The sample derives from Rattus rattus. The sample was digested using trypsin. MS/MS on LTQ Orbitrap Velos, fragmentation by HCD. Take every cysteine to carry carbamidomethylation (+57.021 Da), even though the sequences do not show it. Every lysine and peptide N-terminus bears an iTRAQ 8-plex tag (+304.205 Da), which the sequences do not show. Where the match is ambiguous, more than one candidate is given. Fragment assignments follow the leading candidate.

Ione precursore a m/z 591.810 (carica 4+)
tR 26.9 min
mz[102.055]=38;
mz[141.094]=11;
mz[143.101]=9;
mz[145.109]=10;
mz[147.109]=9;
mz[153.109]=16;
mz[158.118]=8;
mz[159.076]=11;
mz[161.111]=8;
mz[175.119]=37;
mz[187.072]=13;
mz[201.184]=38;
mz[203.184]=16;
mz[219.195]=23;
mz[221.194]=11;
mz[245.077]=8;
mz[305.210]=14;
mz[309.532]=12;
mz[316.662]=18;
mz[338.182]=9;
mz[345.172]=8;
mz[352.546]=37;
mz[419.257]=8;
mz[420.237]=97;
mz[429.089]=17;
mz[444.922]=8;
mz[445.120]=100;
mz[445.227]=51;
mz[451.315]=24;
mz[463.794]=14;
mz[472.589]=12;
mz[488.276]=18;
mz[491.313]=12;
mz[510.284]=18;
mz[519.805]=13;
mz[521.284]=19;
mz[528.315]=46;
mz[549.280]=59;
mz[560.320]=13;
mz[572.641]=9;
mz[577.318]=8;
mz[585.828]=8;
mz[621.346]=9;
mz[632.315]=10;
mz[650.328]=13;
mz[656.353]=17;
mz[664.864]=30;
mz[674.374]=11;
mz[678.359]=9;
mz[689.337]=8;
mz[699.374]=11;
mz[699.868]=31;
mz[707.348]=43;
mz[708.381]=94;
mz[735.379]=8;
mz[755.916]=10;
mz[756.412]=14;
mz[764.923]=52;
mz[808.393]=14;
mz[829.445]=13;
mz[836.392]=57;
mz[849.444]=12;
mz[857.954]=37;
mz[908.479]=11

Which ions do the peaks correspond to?
102.055 (imm(E)), 159.076 (internal-TG), 175.119 (y1), 187.072 (internal-GE), 245.077 (internal-DE), 305.210 (tag ion), 309.532 (y4+++), 338.182 (y2), 352.546 (y5+++), 420.237 (b1), 463.794 (y4++), 472.589 (y9+++), 510.284 (y10+++), 519.805 (y5-NH3++), 521.284 (a2), 528.315 (y5++), 549.280 (b2), 577.318 (y6-NH3++), 585.828 (y6++), 621.346 (y7++), 632.315 (b3-H2O), 650.328 (b3), 656.353 (y8-NH3++), 664.864 (y8++), 689.337 (b4-H2O), 699.374 (y9-H2O++), 699.868 (y9-NH3++), 707.348 (b4), 708.381 (y9++), 755.916 (y10-H2O++), 756.412 (y10-NH3++), 764.923 (y10++), 808.393 (a5), 829.445 (y11++), 836.392 (b5), 849.444 (y12-NH3++), 857.954 (y12++), 908.479 (y13++)

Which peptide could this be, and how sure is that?
DETGELSSADEKRYR
Chance of being right: 99%

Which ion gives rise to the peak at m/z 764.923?
The identity of the m/z 764.923 peak is y10++: the last 10 residues (LSSADEKRYR), charge 2+.